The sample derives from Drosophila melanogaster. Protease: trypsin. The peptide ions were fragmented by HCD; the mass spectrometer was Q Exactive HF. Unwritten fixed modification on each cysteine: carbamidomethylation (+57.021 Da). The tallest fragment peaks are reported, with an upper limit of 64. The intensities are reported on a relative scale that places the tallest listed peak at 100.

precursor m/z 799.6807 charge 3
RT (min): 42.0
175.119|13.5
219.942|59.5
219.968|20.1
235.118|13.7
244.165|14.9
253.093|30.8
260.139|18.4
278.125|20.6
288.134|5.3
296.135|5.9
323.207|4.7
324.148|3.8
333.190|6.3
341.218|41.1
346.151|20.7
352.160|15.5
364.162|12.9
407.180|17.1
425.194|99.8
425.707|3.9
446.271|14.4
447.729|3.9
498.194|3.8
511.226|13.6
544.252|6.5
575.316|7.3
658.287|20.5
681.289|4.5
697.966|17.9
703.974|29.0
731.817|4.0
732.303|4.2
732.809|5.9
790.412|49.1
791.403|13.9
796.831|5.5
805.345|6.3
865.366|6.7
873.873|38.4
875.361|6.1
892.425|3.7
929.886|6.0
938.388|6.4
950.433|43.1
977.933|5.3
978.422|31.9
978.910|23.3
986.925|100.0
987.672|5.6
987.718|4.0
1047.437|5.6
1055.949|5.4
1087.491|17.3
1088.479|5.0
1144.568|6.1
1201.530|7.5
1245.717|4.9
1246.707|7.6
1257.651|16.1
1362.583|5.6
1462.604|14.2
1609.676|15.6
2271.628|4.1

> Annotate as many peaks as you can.
175.119 is y1 | 333.190 is y3 | 446.271 is y4 | 575.316 is y5 | 790.412 is y7 | 950.433 is y8 | 1087.491 is y9 | 544.252 is y9(2+) | 1201.530 is y10 | 681.289 is y11(2+) | 1462.604 is y12 | 731.817 is y12(2+) | 1609.676 is y13 | 805.345 is y13(2+) | 873.873 is y14(2+) | 938.388 is y15(2+) | 986.925 is y16(2+) | 658.287 is y16(3+) | 703.974 is y17(3+) | 288.134 is b2 | 425.194 is b3 | 796.831 is y13-NH3(2+) | 865.366 is y14-NH3(2+) | 929.886 is y15-NH3(2+) | 977.933 is y16-H2O(2+) | 978.422 is y16-NH3(2+) | 407.180 is b3-H2O | 260.139 is a2 | 235.118 is internal HP | 324.148 is internal WH | 346.151 is internal HPE-H2O | 364.162 is internal HPE | 511.226 is internal PEHF

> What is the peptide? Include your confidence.
TWHPEHFTCNHCSQELGTR
Est. probability: 99%